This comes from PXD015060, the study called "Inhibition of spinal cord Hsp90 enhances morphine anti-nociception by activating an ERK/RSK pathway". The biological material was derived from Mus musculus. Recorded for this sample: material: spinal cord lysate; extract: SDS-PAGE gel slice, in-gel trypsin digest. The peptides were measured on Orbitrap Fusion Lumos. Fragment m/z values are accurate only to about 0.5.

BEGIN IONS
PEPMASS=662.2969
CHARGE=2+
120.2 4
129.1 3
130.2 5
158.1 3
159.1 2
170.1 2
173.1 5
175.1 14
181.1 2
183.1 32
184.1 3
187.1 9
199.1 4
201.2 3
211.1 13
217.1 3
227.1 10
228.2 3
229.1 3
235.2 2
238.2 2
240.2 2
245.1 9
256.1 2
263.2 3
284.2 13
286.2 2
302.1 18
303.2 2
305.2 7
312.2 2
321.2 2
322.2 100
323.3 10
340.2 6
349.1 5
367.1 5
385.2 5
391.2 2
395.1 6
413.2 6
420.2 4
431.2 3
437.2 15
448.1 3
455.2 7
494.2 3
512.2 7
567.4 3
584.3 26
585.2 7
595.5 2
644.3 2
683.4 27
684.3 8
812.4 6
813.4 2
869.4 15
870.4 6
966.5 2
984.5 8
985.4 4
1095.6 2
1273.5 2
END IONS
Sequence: (-nh3)-QVEDGEVFDFR
Conf.: secure
Molecular formula: C59H82N14O21 | Calculated monoisotopic mass: 1322.5779 Da | Mass error: +1.0 ppm | Matched intensity: 63% | Backbone bonds with an ion: 8 of 10 | From protein: Nck-associated protein 1 (Nckap1, P28660) | Location: 474-484 | Organism: Mus musculus | Observed mass: 1322.579 Da
Identified fragments: 120.2 immonium F; 158.1 y1-NH3; 175.1 y1; 183.1 a2; 211.1 b2; 305.2 y2-NH3; 312.2 a3; 322.2 y2; 340.2 b3; 420.2 y3-NH3; 437.2 y3 or b4-H2O; 455.2 b4; 494.2 b5-H2O; 512.2 b5; 567.4 y4-NH3; 584.3 y4; 585.2 y4 isotope; 683.4 y5; 684.3 y5 isotope; 812.4 y6; 813.4 y6 isotope; 869.4 y7; 966.5 y8-H2O; 1095.6 y9-H2O